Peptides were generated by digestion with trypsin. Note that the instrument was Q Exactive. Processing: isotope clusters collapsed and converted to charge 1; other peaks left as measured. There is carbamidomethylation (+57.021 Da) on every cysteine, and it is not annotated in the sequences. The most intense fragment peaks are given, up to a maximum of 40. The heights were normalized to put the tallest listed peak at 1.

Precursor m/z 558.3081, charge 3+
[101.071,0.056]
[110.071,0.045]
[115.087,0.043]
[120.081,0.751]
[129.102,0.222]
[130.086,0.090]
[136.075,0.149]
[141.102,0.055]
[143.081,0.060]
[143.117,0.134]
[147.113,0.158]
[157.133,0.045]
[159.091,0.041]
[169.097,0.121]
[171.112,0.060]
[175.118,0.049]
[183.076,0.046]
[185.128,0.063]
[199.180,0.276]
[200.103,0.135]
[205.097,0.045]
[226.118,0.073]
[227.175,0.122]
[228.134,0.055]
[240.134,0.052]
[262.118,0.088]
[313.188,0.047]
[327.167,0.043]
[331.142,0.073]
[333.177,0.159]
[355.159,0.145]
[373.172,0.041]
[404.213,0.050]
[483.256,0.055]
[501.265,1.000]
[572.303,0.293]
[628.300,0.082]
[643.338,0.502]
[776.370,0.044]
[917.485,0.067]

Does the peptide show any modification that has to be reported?
No modification to report.

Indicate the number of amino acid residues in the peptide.
Its length is 17 residues.

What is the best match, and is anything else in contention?
LIAQMVFGGIAAPAGEK
Match confidence: very high, 99%

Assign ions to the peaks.
101.071: imm Q
115.087: int AA-CO
120.081: imm F
129.102: y1-H2O
130.086: y1-NH3
141.102: int AP-CO
143.081: int AA
143.117: int GI-CO
147.113: y1
157.133: int IA-CO
169.097: int AP
171.112: int GI
185.128: int IA
199.180: a2
200.103: int AQ
205.097: int FG
226.118: int PAG
227.175: b2
228.134: int GGI
240.134: int AAP
262.118: int FGG
313.188: int IAQ
331.142: int AQM
333.177: y3
355.159: int PAGE
404.213: y4
483.256: y5-H2O
501.265: y5
572.303: y6
643.338: y7
917.485: b9

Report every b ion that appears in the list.
b2 and b9.

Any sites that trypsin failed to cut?
None present.